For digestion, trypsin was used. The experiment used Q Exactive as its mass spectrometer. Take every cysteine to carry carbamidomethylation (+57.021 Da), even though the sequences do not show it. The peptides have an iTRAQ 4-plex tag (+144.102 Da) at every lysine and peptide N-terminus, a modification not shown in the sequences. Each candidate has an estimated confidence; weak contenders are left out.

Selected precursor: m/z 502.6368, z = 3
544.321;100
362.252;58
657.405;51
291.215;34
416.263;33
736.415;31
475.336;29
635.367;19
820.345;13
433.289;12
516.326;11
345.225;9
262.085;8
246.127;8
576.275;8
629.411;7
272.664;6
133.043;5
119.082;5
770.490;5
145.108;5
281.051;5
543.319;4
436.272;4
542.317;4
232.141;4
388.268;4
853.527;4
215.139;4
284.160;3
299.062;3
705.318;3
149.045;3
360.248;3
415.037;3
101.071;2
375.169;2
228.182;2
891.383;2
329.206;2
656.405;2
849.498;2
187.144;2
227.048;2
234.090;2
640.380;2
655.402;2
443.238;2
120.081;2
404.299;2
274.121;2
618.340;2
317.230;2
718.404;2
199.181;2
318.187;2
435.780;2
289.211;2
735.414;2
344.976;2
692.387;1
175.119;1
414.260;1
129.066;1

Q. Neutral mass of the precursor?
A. That works out to 1504.889 Da: (m/z − 1.00728) × 3.

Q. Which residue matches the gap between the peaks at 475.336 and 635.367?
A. The interval measures 160.031 and matches cysteine (C) with carbamidomethylation, residue mass 160.031.

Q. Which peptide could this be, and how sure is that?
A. {"SLAQLITCLAK": "99%"}

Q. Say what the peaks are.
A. Imm-Q (101.07), Imm-C(cam) (133.04), whole tag (145.11), int(IT-CO) (187.14), int(IT) (215.14), b1 (232.14), int(TC-CO) (234.09), int(CL-CO) (246.13), int(TC) (262.09), int(CL) (274.12), y1 (291.22), a2 (317.23), y4++ (318.19), b2 (345.23), y2 (362.25), int(ITC) (375.17), a3 (388.27), b3 (416.26), y3 (475.34), a4 (516.33), b4 (544.32), y4-NH3 (618.34), a5 (629.41), y4 (635.37), b5-NH3 (640.38), b5 (657.41), y5-H2O (718.40), y5 (736.42), b6 (770.49), y6 (849.50), b7-H2O (853.53)

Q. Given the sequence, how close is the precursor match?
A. -0.3 ppm, based on a calculated m/z of 502.6370.

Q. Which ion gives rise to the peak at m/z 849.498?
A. m/z 849.498 is y6: the last 6 residues (ITCLAK), charge 1+.

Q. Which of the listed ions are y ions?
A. y1, y2, y3, y4, y5 and y6.

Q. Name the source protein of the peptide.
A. IQ domain-containing protein N (Iqcn, A0A1D5RMD1), residues 787 to 797.